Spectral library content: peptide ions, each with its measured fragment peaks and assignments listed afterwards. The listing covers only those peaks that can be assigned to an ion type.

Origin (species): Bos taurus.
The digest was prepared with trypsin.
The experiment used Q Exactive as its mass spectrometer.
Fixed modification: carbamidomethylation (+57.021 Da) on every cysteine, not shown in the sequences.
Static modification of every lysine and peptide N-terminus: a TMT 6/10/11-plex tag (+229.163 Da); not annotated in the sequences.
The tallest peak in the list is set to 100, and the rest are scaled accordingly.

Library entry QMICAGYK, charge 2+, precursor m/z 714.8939
(101.071,5) <imm. Q>
(133.043,9) <imm. C(cam)>
(136.076,8) <imm. Y>
(230.170,100) <whole tag>
(358.229,17) <b1>
(376.276,31) <y1>
(489.269,12) <b2>
(596.367,6) <y3>
(602.350,7) <b3>
(667.401,4) <y4>
(762.374,4) <b4>
(827.428,7) <y5>
(890.436,3) <b6>
(940.514,3) <y6>
(1071.551,4) <y7>
Conf.: 0.99

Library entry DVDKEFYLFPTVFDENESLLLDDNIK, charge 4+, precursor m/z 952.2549
(102.055,12) <imm. E>
(120.081,85) <imm. F>
(136.076,34) <imm. Y>
(173.128,8) <int TV-CO>
(181.097,16) <int PT-H2O>
(199.107,15) <int PT>
(201.123,15) <int TV>
(226.082,12) <int EN-H2O>
(230.170,79) <whole tag>
(244.092,13) <int EN>
(245.076,9) <int DE>
(263.103,8) <int FD>
(280.165,10) <int PTV-H2O>
(298.176,9) <int PTV>
(345.197,8) <b1>
(376.275,89) <y1>
(489.359,19) <y2>
(523.300,10) <b5^2>
(560.268,11) <int PTVFD>
(596.834,16) <b6^2>
(603.402,23) <y3>
(678.366,46) <b7^2>
(718.429,20) <y4>
(734.907,79) <b8^2>
(808.442,100) <b9^2>
(833.457,48) <y5>
(898.488,17) <b11-H2O^2>
(907.496,19) <b11^2>
(946.539,37) <y6>
(957.027,15) <b12^2>
(1030.561,8) <b13^2>
(1059.624,20) <y7>
(1088.068,13) <b14^2>
(1152.602,10) <b15^2>
(1468.807,8) <b8>
(1615.884,8) <b9>
Conf.: 0.99